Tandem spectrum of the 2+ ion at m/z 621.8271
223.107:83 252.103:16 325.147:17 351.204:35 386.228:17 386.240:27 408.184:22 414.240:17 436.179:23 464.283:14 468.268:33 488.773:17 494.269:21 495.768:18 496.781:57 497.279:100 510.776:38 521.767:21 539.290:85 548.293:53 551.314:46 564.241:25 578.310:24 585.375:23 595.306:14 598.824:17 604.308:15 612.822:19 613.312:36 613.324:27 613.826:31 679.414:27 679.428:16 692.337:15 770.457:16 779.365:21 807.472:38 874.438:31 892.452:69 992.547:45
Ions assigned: y2 (223.107), y3 (351.204), y4 (464.283), y5 (551.314), y6 (679.414), y7 (807.472), y8^2+ (468.268), y9 (992.547), y9^2+ (496.781), y10^2+ (578.310), b4 (436.179), b5 (564.241), b6 (692.337), b7 (779.365), b8 (892.452), b9^2+ (510.776), b10^2+ (539.290), b8-H2O (874.438), a4 (408.184), precursor-H2O^2+ (612.822), precursor-NH3^2+ (613.312), SLKG internal (386.240), precursor-H2O^2+ isotope (613.324), precursor-H2O^2+ 2nd isotope (613.826)
Top candidate: SYGQQKSLKGF
Match confidence: 0.99
Close rivals: none in contention
Chemical formula: C56H87N15O17
Calculated mass: 1241.6404 Da
Mass error: -0.6 ppm
Explained intensity: 69%
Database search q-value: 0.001
Protein: Svs2 protein (Semg1, Q3B802)
Residues: 266-276
Organism: Mus musculus
Order taken from the database: none

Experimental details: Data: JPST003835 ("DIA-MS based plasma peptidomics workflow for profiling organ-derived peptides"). Sampled organism(s): Mus musculus. The sample: material: muscle; extract: endogenous peptide extract. Note that the peptides were measured with no protease digestion. Instrument used: timsTOF HT.